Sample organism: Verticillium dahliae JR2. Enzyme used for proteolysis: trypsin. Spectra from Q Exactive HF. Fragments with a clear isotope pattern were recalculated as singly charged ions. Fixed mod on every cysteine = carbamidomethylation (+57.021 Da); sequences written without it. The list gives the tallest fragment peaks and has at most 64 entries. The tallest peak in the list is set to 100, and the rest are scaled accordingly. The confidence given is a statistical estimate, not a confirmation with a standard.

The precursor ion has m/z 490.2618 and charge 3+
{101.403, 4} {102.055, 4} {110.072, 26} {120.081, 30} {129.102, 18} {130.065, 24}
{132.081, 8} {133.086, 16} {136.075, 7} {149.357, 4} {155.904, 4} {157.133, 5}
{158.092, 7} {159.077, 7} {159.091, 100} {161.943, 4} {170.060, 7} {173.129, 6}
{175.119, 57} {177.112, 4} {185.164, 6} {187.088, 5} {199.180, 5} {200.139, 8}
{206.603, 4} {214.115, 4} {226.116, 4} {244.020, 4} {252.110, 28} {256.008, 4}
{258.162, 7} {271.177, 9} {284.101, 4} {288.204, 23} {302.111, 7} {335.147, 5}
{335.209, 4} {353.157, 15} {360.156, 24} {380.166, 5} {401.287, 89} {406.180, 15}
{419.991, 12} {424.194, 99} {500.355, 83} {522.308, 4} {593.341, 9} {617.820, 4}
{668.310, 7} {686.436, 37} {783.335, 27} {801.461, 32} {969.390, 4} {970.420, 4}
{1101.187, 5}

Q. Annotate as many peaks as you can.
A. 175.119 = y1, 288.204 = y2, 401.287 = y3, 500.355 = y4, 686.436 = y5, 801.461 = y6, 252.110 = b2, 353.157 = b3, 424.194 = b4, 668.310 = b6, 783.335 = b7, 158.092 = y1-17, 271.177 = y2-17, 335.209 = y5-17^2, 335.147 = b3-18, 406.180 = b4-18, 302.111 = DW internal, 360.156 = PFD internal, 110.072 = imm. H, 120.081 = imm. F, 159.091 = imm. W

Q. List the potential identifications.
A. HNTAPFDWVILR (0.99)